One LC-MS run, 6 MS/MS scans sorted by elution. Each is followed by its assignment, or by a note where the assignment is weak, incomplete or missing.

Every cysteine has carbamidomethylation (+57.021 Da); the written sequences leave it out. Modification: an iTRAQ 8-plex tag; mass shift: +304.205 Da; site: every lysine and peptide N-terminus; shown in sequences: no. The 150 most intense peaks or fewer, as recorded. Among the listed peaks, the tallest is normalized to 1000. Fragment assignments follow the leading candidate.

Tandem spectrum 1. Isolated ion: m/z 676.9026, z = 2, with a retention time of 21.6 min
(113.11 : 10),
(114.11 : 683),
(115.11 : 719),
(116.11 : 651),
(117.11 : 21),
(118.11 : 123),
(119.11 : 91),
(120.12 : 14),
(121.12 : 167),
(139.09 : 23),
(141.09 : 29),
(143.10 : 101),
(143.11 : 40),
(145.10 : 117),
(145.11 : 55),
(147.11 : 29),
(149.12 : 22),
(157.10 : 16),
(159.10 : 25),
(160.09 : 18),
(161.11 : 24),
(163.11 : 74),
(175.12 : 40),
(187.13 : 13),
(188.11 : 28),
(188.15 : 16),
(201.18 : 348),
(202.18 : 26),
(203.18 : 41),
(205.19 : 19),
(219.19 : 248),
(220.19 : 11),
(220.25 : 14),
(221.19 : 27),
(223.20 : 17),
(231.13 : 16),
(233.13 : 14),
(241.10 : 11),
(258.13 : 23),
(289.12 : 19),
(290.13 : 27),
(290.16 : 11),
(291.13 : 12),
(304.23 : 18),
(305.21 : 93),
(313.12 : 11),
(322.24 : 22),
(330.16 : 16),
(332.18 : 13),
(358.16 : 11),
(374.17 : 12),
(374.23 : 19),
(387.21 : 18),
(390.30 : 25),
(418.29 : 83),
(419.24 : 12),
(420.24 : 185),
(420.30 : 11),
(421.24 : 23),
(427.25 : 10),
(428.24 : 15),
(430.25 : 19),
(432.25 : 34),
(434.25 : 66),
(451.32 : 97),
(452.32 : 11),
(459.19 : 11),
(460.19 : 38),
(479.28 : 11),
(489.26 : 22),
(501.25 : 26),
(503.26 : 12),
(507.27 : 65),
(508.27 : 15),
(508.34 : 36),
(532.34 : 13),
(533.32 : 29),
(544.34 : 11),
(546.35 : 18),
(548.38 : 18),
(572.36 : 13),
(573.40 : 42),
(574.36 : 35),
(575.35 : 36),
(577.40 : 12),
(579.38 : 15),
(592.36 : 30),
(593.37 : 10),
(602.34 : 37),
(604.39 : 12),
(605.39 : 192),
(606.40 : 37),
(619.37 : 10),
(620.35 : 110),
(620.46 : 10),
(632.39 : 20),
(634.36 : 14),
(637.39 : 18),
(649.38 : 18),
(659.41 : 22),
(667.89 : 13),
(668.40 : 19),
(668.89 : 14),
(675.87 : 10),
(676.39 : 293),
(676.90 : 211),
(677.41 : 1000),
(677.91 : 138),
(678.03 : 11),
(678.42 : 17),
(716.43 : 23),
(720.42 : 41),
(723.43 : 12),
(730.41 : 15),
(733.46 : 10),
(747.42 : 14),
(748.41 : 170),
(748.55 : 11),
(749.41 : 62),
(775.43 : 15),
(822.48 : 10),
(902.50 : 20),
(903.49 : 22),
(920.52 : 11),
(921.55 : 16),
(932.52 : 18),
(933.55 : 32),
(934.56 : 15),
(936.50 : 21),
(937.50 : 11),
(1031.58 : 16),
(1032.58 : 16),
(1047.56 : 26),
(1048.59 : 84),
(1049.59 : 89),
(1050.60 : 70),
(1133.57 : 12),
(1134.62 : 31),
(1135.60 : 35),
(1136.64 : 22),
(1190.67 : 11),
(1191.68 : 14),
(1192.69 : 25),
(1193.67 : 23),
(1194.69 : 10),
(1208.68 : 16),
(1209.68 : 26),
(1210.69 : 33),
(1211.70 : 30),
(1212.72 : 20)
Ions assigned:
451.32	y1 +K
508.34	y2 +G
605.39	y3 +P
733.46	y4 +Q
933.55	y6 +SL
420.24	b1 +D
507.27	b2 +S
620.35	b3 +L
748.41	b4 +Q
716.43	y4-NH3
489.26	b2-H2O
602.34	b3-H2O
730.41	b4-H2O
479.28	a2
592.36	a3
720.42	a4
676.90	p++
305.21	tag ion
113.11	reporter
114.11	reporter
115.11	reporter
116.11	reporter
117.11	reporter
118.11	reporter
119.11	reporter
120.12	reporter
121.12	reporter
421.24	b1 M+1
452.32	y1 M+1
593.37	a3 M+1
606.40	y3 M+1
749.41	b4 M+1
934.56	y6 M+1
Match: DSLQPGK (confidence 0.80)

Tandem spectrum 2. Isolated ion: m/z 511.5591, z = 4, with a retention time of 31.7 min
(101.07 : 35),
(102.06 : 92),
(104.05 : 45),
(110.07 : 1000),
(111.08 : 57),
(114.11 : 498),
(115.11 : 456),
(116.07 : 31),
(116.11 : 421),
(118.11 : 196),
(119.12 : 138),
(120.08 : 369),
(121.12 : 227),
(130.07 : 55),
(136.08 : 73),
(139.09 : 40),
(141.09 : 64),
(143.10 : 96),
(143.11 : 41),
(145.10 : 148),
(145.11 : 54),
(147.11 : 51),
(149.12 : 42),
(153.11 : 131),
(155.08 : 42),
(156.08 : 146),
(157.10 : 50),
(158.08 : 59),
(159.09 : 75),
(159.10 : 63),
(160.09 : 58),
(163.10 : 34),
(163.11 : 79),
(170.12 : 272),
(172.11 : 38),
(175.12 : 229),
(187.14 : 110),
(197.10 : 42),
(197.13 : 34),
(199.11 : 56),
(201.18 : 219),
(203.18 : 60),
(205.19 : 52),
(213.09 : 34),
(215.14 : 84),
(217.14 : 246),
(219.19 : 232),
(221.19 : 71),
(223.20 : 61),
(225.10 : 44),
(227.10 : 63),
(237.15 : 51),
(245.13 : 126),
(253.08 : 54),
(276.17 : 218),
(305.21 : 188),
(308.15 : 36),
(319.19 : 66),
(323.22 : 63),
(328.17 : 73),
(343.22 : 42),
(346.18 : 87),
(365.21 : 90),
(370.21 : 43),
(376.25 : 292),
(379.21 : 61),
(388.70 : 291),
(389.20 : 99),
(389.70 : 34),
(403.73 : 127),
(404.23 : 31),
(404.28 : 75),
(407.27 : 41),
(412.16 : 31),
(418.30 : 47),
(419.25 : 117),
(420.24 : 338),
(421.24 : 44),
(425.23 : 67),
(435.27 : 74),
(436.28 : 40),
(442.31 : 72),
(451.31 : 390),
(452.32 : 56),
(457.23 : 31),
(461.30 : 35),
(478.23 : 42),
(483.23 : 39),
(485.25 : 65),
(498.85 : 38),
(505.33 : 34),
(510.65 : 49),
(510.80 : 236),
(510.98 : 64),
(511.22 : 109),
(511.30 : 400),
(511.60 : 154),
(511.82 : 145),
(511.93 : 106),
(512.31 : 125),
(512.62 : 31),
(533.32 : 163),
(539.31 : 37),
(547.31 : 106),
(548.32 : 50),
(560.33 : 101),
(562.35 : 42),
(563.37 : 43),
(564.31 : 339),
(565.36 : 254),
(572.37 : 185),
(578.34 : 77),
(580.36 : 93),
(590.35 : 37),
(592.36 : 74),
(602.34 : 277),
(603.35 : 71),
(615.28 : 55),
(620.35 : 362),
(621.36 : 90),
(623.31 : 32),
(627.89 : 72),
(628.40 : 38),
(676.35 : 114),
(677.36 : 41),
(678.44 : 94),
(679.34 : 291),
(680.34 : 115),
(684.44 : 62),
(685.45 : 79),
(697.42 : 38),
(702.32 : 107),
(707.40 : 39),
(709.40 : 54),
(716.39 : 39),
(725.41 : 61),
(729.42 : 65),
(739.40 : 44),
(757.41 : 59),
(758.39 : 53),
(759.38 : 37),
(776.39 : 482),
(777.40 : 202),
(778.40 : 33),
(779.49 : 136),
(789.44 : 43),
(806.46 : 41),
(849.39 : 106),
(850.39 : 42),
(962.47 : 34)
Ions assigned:
451.31	y1 +K
442.31	y2++ +K
498.85	y3++ +L
563.37	y4++ +E
627.89	y5++ +E
684.44	y6++ +L
419.25	b1 +N
547.31	b2 +Q
676.35	b3 +E
101.07	immonium Q
102.06	immonium E
305.21	tag ion
114.11	reporter
115.11	reporter
116.11	reporter
118.11	reporter
119.12	reporter
121.12	reporter
452.32	y1 M+1
628.40	y5++ M+1
677.36	b3 M+1
Match: NQELEELKK (confidence 0.90)
Intensity explained: 20%
Likely also present: APVIFSHSDTR (3+, m/z 511.95): y1 175.12, y2 276.17, y4 478.23, b3 572.37, y5 615.28, b4 685.45, y6 702.32, y8 962.47

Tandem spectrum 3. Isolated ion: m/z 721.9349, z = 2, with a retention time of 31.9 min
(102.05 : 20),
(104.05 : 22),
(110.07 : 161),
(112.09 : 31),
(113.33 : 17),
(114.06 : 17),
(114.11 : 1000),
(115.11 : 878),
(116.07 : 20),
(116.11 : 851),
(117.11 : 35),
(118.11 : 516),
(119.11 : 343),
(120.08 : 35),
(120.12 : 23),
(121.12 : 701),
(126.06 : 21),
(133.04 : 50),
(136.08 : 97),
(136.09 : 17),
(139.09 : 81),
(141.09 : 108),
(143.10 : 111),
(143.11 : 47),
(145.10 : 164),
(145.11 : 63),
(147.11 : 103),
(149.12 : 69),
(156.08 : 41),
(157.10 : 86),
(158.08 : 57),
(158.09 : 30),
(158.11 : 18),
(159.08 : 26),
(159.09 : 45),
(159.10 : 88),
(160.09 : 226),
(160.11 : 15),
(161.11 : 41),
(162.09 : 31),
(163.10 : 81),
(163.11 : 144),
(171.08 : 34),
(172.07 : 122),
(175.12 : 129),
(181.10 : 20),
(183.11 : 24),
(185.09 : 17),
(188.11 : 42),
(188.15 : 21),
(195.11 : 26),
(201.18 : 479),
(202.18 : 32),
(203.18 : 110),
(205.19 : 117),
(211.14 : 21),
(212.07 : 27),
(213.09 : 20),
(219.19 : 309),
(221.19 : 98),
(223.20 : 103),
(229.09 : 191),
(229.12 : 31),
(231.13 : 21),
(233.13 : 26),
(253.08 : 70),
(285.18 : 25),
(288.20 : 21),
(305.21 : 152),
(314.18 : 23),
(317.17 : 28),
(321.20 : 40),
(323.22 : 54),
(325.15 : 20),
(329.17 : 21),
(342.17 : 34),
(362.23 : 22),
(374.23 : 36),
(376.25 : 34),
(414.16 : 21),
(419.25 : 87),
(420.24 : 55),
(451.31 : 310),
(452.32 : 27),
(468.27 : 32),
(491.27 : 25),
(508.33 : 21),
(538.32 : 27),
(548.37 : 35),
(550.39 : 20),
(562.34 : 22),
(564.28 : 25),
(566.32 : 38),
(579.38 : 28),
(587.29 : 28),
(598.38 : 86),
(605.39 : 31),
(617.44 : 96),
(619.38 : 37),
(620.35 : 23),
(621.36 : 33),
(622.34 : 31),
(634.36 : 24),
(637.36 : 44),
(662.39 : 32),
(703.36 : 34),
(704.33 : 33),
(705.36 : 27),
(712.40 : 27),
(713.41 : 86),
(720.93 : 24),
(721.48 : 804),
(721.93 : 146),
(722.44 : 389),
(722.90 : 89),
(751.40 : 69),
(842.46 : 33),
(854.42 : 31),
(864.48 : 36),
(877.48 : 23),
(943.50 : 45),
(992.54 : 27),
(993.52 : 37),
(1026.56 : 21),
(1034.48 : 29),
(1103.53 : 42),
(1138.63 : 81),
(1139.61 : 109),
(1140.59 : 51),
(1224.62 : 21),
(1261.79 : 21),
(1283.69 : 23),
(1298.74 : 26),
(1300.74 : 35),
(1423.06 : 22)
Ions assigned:
451.31	y1 +K
579.38	y2 +Q
419.25	b1 +N
566.32	b2 +F
637.36	b3 +A
751.40	b4 +N
864.48	b5 +L
992.54	b6 +Q
562.34	y2-NH3
538.32	a2
713.41	p-NH3++
721.93	p++
114.11	reporter
115.11	reporter
116.11	reporter
117.11	reporter
118.11	reporter
119.11	reporter
120.12	reporter
121.12	reporter
452.32	y1 M+1
Match: NFANLQK (confidence 0.80)

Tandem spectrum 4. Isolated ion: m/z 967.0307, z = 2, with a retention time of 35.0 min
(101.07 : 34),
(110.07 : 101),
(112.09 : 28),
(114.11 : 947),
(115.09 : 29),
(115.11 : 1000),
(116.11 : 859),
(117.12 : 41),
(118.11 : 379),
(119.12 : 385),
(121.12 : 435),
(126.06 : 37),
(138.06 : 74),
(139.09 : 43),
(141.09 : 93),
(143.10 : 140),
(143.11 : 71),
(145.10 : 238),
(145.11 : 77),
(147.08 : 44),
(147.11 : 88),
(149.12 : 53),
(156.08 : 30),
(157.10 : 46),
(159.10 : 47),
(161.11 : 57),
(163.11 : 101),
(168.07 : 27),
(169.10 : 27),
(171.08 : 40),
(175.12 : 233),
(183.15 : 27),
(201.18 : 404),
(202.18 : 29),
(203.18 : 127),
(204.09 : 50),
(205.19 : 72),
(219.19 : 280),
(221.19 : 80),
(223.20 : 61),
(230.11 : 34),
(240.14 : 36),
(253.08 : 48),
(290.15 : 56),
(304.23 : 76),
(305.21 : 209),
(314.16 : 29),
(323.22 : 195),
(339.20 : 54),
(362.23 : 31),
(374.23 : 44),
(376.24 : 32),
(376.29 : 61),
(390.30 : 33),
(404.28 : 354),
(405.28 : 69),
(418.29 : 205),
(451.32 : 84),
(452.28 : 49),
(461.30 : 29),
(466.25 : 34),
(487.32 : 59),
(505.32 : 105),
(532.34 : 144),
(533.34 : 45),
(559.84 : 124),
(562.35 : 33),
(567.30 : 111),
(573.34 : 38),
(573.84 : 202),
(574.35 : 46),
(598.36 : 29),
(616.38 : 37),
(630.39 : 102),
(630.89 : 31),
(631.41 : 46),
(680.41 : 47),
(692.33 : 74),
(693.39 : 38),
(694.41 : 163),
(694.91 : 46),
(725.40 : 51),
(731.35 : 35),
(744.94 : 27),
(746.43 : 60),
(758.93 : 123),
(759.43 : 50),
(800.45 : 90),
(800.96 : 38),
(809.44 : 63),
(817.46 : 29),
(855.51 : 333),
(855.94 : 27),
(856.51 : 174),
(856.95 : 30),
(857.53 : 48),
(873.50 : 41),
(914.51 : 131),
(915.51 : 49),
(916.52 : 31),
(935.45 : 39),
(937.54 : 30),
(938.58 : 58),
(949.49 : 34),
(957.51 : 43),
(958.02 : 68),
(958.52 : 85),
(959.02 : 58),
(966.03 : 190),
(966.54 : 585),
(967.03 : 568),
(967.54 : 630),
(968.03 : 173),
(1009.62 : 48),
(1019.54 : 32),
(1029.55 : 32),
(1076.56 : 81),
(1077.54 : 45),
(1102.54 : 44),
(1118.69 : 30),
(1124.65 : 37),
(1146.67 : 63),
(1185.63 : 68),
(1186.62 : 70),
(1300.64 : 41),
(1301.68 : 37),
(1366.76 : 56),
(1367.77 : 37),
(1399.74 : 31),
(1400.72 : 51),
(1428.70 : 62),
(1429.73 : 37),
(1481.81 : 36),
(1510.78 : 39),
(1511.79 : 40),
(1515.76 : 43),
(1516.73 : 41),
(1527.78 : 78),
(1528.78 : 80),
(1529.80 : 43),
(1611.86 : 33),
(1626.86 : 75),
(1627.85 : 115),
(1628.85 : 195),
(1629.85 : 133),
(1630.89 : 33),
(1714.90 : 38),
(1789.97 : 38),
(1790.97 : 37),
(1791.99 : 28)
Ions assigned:
175.12	y1 +R
466.25	y3 +YQ
692.33	y5 +PE
1124.65	y6 +K
1366.76	y8 +LE
1481.81	y9 +D
452.28	b1 +F
567.30	b2 +D
809.44	b4 +LE
1630.89	b8
725.40	b7-H2O++
958.02	p-H2O++
101.07	immonium Q
112.09	immonium R-NH3
114.11	reporter
115.11	reporter
116.11	reporter
117.12	reporter
118.11	reporter
119.12	reporter
121.12	reporter
958.52	p-H2O++ M+1
959.02	p-H2O++ M+2
1367.77	y8 M+1
Match: FDLEKPEYQR (confidence 0.80)

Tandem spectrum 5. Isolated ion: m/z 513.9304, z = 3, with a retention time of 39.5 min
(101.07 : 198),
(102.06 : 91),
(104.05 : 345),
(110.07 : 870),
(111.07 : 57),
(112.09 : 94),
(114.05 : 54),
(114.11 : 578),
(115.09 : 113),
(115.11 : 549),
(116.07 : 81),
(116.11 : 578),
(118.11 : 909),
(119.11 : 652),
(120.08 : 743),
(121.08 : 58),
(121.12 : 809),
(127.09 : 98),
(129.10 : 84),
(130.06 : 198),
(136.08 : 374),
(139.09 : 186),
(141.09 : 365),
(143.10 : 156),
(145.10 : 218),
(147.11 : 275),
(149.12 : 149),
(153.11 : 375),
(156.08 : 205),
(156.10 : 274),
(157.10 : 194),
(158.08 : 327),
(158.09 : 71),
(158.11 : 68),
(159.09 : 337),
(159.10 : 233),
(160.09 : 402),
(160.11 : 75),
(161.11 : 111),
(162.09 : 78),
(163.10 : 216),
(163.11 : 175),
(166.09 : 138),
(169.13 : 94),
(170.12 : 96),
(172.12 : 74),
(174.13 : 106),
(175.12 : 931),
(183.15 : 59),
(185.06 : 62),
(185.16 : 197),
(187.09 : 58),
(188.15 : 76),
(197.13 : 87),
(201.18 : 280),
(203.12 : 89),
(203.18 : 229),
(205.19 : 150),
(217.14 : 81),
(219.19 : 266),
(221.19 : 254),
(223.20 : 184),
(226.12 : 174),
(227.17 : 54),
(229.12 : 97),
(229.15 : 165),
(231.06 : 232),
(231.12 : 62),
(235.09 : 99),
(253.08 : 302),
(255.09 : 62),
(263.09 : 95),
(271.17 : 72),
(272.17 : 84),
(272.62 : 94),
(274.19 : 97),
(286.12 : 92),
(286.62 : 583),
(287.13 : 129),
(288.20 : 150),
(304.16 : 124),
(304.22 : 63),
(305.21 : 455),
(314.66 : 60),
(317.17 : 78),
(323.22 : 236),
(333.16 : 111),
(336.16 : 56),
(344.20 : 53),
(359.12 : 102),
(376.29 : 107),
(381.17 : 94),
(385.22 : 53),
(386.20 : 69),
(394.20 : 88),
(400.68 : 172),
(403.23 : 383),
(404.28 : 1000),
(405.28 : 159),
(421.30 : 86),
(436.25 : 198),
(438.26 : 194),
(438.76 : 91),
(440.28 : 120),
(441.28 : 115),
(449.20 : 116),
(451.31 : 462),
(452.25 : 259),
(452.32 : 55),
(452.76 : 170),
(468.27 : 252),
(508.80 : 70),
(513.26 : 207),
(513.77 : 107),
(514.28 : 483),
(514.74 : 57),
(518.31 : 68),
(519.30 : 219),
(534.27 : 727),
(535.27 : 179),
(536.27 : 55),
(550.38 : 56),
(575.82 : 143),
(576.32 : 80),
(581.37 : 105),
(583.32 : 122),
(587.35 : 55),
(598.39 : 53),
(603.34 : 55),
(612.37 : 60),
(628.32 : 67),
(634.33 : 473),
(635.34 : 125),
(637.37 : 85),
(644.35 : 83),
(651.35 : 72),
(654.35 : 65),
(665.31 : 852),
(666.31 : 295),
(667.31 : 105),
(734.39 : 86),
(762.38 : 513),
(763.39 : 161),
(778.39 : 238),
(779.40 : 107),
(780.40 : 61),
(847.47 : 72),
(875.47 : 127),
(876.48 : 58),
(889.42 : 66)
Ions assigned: nothing assigned
Match: no reliable match

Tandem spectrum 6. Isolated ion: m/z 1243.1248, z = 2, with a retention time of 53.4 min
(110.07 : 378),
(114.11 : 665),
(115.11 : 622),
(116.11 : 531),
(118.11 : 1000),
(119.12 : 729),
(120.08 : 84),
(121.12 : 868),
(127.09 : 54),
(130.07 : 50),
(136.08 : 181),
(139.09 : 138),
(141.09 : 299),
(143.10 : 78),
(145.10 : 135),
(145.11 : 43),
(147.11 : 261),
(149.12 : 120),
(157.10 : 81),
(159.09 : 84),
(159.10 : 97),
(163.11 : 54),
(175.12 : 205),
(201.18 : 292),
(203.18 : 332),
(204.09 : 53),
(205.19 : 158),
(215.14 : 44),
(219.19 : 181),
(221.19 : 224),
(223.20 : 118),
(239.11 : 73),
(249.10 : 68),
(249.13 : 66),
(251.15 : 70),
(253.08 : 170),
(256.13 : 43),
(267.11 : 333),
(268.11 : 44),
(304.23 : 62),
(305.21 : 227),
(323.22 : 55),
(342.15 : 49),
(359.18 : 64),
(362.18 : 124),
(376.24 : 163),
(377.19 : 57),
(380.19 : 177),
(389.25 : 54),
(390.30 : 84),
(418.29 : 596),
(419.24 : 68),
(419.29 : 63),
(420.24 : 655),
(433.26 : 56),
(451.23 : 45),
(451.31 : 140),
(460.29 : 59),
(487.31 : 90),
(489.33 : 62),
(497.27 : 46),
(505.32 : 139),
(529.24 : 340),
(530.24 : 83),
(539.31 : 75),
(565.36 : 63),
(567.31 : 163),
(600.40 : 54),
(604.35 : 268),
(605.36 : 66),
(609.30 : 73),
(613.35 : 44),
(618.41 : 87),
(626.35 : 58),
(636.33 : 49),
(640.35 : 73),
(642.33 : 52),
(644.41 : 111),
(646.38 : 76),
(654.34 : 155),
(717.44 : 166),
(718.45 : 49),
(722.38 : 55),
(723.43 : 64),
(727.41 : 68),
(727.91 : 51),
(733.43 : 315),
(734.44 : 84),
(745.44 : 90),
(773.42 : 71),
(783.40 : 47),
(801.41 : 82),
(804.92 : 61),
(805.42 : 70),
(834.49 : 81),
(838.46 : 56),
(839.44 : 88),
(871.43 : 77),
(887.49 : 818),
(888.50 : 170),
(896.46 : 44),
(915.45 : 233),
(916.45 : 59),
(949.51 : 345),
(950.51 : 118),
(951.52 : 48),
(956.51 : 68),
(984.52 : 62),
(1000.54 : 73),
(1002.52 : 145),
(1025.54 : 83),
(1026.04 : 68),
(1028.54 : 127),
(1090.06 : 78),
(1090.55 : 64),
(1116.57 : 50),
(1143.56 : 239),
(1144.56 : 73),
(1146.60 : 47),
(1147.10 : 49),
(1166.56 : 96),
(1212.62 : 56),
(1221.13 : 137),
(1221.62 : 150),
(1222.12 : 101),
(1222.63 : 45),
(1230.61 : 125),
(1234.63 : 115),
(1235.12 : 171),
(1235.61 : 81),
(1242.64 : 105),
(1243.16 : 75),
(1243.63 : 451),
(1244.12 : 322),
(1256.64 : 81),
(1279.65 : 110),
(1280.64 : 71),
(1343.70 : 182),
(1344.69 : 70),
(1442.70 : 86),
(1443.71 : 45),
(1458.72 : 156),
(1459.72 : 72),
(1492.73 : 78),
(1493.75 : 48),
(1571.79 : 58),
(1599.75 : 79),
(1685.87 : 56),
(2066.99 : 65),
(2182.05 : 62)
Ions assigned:
175.12	y1 +R
389.25	y3 +TI
460.29	y4 +A
644.41	y6 +AL
887.49	y9 +GGE
420.24	b1 +D
567.31	b2 +F
654.34	b3 +S
801.41	b4 +F
915.45	b5 +N
1028.54	b6 +I
1143.56	b7 +D
1256.64	b8 +I
984.52	y10-NH3
636.33	b3-H2O
783.40	b4-H2O
539.31	a2
626.35	a3
1000.54	a6
1234.63	p-NH3++
114.11	reporter
115.11	reporter
116.11	reporter
118.11	reporter
119.12	reporter
121.12	reporter
888.50	y9 M+1
916.45	b5 M+1
1144.56	b7 M+1
1235.12	p-NH3++ M+1
Match: DFSFNIDINNNGGEALATIR (confidence 0.99)
Intensity explained: 38%

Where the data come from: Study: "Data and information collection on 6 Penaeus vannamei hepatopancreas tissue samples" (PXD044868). Source species: Penaeus vannamei. Protease for the digest: trypsin. Instrument used: Q Exactive HF.